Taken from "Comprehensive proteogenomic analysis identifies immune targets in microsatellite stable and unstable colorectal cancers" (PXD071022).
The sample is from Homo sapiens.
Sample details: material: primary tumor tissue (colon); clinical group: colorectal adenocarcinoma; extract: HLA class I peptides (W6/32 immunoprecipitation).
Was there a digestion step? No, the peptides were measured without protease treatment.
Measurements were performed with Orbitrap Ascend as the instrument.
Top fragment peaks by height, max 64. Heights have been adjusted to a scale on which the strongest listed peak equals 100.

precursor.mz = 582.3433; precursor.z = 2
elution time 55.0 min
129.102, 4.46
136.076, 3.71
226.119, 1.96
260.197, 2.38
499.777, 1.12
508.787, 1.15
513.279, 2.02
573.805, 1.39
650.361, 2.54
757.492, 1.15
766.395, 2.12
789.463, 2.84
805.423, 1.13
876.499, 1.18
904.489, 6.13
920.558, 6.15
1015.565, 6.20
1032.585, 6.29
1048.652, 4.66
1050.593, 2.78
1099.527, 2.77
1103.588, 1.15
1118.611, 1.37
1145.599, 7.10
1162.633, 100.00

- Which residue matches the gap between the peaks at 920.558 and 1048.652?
  Gap: 128.094 | Match: lysine (K) | Residue mass: 128.095

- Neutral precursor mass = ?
  By the relation M = (m/z − 1.00728) × 2, M is 1162.672 Da.

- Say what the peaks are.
  y2 +KL 260.20; y6 757.49; y7 +Y 920.56; y8 +K 1048.65; b6 805.42; b7 +V 904.49; b8 +K 1032.59; b2-H2O 226.12; b8-NH3 1015.57; a7 876.50; Imm-Y 136.08

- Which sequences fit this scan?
  DKYERLVKL (confidence 99%)

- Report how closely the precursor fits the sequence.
  Theoretical m/z = 582.3428, thus error = +0.9 ppm.

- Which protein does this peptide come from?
  Translin-associated protein X (TSNAX, Q99598), residues 51 to 59.

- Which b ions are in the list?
  b6, b7 and b8.